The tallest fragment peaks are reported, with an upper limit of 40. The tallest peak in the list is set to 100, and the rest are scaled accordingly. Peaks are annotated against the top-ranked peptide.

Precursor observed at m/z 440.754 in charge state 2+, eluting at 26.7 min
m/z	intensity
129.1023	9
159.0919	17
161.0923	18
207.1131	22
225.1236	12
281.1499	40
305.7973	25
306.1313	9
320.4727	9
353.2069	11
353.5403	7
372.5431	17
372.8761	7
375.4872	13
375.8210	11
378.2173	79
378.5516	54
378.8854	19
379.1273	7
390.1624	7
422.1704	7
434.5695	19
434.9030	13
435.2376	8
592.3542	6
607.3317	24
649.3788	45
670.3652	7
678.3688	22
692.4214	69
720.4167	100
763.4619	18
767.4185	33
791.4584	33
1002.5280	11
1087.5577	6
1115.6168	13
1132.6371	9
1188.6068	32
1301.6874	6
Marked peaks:
* 161.0923 = y2 +AA
* 670.3652 = y7
* 767.4185 = y8 +P
* 592.3542 = b5
* 649.3788 = b6 +G
* 720.4167 = b7 +A
* 791.4584 = b8 +A
* 692.4214 = a7
* 763.4619 = a8
* 607.3317 = PRPQGA internal
Ranking:
  LPRPQGAAA, probability 99%
Mods: none | Calculated monoisotopic mass: 879.4926 Da | Bonds covered: 6 of 8 | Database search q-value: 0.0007 | From protein: Proline/serine-rich coiled-coil protein 1 (PSRC1, Q6PGN9) | Location: 263-271 | Protein's organism: Homo sapiens | Measured neutral mass: 879.493 Da | Residues whose order the peaks leave open: R3-Q5

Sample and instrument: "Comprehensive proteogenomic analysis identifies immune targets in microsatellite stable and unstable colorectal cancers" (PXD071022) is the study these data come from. Source species: Homo sapiens. The sample: material: primary tumor tissue (colon); clinical group: colorectal adenocarcinoma; extract: HLA class I peptides (W6/32 immunoprecipitation). Which protease was used? None; the peptides were measured undigested. Note that the instrument was Orbitrap Ascend.